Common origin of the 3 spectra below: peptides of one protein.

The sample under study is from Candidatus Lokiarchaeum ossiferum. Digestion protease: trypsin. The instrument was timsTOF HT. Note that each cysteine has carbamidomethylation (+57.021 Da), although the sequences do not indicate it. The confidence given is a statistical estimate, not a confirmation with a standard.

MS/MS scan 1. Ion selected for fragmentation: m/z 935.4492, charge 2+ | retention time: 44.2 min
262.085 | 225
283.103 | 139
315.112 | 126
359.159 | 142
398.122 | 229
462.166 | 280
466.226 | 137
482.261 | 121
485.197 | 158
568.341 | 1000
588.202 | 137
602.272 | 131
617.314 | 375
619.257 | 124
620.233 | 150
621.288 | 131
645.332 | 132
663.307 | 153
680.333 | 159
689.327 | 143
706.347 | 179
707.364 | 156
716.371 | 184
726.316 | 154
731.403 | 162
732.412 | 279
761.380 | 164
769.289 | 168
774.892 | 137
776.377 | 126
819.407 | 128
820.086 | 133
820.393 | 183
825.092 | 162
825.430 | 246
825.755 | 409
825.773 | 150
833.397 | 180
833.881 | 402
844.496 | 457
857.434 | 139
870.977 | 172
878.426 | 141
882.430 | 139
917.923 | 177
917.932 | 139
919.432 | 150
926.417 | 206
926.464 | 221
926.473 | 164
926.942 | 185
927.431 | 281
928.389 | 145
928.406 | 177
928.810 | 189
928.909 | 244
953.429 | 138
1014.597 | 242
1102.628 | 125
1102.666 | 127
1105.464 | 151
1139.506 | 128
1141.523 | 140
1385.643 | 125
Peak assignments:
568.341  y5
731.403  y6 +Y
844.496  y7 +I
1014.597  y9 +GI
878.426  y16++
262.085  b2 +NM(ox)
462.166  b4 +AE
769.289  b7 +SGY
1139.506  b11
315.112  b3-H2O
485.197  b5-CH4SO
588.202  b6-H2O
926.464  precursor-H2O++
926.942  precursor-NH3++
Best match: NM(ox)AESGYSGIIYPINPK, almost certain, 99%

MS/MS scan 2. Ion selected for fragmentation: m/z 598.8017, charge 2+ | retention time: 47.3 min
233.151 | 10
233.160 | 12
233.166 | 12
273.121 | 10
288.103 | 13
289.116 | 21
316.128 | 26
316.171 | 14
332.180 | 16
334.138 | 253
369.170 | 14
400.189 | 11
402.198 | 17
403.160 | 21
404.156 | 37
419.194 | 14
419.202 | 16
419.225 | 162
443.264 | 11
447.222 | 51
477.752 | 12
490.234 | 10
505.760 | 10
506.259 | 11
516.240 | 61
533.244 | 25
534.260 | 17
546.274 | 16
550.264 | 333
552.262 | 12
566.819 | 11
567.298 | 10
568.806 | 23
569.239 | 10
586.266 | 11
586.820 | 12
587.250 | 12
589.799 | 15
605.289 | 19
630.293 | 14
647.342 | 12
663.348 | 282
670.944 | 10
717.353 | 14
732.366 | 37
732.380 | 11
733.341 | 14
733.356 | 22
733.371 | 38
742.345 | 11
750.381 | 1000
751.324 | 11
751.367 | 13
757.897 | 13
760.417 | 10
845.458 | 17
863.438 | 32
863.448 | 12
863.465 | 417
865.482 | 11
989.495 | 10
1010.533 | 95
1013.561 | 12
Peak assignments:
419.225  y4
550.264  y5 +M
663.348  y6 +I
332.180  y6++
750.381  y7 +S
863.465  y8 +I
1010.533  y9 +F
334.138  b3 +DAF
447.222  b4 +I
534.260  b5 +S
647.342  b6 +I
402.198  y4-NH3
533.244  y5-NH3
732.366  y7-H2O
733.356  y7-NH3
845.458  y8-H2O
316.128  b3-H2O
516.240  b5-H2O
506.259  a5
589.799  precursor-H2O++
273.121  internal SNA
404.156  internal MSNA
419.194  internal SIMS
Best match: DAFISIMSNAK, almost certain, 99%

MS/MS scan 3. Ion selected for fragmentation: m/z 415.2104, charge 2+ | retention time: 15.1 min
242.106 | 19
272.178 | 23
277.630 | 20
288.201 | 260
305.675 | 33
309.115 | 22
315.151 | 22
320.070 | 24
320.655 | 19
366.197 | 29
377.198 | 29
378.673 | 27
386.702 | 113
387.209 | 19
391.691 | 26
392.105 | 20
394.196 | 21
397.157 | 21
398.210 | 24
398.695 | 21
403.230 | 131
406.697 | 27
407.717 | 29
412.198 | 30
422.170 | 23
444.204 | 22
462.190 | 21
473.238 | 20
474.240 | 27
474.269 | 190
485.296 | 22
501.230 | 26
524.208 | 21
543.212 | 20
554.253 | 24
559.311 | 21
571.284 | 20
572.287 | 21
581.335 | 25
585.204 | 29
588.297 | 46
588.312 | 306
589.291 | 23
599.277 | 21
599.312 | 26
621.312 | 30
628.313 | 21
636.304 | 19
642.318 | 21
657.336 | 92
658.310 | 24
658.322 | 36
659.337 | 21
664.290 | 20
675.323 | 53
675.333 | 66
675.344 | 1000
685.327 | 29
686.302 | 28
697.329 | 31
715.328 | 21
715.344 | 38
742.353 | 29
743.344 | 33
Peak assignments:
288.201  y2 +LR
403.230  y3 +D
474.269  y4 +A
588.312  y5 +N
675.344  y6 +S
386.702  y7++ +P
571.284  y5-NH3
657.336  y6-H2O
658.310  y6-NH3
524.208  b6-H2O
406.697  precursor-NH3++
Best match: GPSNADLR, almost certain, 99%

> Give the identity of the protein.
Acetate--CoA ligase [ADP-forming] I (NEF87_001703, A0ABY6HPG9).

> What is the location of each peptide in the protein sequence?
NMAESGYSGIIYPINPK (37-53), DAFISIMSNAK (561-571), GPSNADLR (574-581).

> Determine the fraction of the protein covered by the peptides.
36 of its 714 residues (5%).